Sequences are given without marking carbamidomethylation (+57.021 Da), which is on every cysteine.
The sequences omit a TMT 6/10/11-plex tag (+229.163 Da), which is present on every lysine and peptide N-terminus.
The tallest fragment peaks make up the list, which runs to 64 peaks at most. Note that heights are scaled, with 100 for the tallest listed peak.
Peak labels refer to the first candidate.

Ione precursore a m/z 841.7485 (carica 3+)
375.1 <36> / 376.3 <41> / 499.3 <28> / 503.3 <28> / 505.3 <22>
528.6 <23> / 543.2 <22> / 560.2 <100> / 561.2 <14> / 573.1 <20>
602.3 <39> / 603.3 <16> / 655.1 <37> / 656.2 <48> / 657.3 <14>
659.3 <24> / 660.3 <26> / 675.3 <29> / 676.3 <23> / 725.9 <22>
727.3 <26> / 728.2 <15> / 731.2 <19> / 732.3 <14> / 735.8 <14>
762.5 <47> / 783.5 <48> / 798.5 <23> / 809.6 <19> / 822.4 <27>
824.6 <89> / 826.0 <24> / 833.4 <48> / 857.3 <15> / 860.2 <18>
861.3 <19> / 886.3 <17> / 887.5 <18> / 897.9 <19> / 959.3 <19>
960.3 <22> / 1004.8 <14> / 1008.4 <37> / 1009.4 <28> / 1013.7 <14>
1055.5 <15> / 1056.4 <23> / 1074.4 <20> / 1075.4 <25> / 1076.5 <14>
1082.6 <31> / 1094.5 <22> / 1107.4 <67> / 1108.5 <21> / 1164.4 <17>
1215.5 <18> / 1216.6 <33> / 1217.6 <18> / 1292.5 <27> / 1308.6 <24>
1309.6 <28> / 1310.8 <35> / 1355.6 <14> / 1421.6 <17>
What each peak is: 499.3: y4; 731.2: y6 +MT; 860.2: y7 +E; 959.3: y8 +V; 1074.4: y9 +D; 1308.6: y11 +PH; 655.1: y11 2+; 543.2: b3 +NAQ; 656.2: b4 +L; 727.3: b5 +A; 1055.5: b8 +EQA; 1215.5: b9 +C; 1056.4: y9-H2O; 657.3: b4 M+1; 728.2: b5 M+1
What it could be:
1. NAQLAEQACPHDVEMTPVQR: 99%
Mods: only the fixed ones; Elemental formula: C102[13C]4H172N31[15N]O35S2; Precursor error: +1.1 ppm; Neutral mass: 2522.224 Da

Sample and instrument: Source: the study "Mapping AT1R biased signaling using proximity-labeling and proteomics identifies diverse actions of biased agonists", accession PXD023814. Species sampled: Homo sapiens. The study maps proteins near the angiotensin II type 1 receptor (AT1R) after stimulation with six ligands of different bias (full agonist, partial agonist, G protein-biased and beta-arrestin-biased agonists) at 90 s, 10 min and 60 min, using APEX peroxidase proximity labeling in receptor-overexpressing cells. Biotinylated proteins were enriched and quantified by multiplexed TMT proteomics, with four independent experiments per time point. Recorded for this sample: material: cells (streptavidin-enriched proximity-labeled proteins); genotype: doxycycline-inducible AT1R-APEX overexpression; extract: biotin-streptavidin enrichment; method: TMT multiplexed labeling, Orbitrap. Enzymatic digestion was performed using trypsin. Peptide fragmentation: CID. Fragment tolerance: 0.5 m/z.